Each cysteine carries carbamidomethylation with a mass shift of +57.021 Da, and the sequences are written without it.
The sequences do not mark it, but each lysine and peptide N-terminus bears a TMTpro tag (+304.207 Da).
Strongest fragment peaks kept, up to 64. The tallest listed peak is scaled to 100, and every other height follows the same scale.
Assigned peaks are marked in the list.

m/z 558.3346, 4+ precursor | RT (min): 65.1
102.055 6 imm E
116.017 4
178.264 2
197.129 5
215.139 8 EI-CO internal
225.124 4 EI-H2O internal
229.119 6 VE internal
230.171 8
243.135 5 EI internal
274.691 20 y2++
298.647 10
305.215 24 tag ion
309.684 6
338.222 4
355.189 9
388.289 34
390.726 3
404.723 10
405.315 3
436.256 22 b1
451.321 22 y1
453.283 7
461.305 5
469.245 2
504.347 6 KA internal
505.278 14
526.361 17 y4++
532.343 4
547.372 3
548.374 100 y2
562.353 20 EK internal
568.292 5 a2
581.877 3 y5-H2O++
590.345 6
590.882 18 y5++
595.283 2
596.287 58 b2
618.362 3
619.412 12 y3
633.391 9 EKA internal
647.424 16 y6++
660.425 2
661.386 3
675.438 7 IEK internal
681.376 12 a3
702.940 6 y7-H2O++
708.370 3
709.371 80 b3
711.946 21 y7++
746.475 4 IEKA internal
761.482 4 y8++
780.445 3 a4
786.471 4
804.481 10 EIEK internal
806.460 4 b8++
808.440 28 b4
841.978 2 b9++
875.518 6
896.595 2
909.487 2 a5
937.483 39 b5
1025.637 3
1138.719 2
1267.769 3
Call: MCLVEIEKAPK
Confidence: 99%
Mods: only the fixed ones
Precursor error: +2.1 ppm
Explained intensity: 78%
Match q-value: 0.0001
Protein match: NADH-ubiquinone oxidoreductase 75 kDa subunit, mitochondrial (Ndufs1, Q91VD9)
Species: Mus musculus

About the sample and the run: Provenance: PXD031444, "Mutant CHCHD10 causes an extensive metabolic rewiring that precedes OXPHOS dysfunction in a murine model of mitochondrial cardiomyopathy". Taxonomy: Mus musculus. Recorded for this sample: material: heart. Digestion was done with trypsin. Note that the data were acquired on Orbitrap Fusion Lumos with HCD fragmentation.